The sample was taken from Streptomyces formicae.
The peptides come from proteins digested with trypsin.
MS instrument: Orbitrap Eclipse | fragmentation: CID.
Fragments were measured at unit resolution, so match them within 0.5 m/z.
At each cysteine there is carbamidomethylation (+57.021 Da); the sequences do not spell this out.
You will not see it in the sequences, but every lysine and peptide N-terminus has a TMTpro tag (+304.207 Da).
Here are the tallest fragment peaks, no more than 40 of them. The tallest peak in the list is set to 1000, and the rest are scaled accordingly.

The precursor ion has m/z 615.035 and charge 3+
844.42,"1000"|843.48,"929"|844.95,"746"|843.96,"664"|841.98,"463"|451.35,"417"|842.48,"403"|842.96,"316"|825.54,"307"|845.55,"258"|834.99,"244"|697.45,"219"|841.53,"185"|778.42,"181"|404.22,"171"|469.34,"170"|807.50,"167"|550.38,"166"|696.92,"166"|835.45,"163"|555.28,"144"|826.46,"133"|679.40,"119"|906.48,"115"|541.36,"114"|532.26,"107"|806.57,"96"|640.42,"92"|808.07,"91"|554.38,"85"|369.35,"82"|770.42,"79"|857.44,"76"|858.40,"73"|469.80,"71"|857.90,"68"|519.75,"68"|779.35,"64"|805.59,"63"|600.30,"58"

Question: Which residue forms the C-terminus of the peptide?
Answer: It is arginine (R).

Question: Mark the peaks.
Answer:
451.35: y(3) +FER
805.59: y(7)
906.48: y(8) +T
369.35: b(1) 2+ +K
469.34: b(3) 2+ +AE
519.75: b(4) 2+ +T
555.28: b(5) 2+ +A
640.42: b(7) 2+ +LG
696.92: b(8) 2+ +L
770.42: b(9) 2+ +F
834.99: b(10) 2+ +E

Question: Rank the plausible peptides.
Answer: KAETALGLFER, probability 0.99

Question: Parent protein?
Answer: Phosphate acetyltransferase (pta, A0ABY3WFQ8), residues 333 to 343 (other genes whose proteins hold it: 1).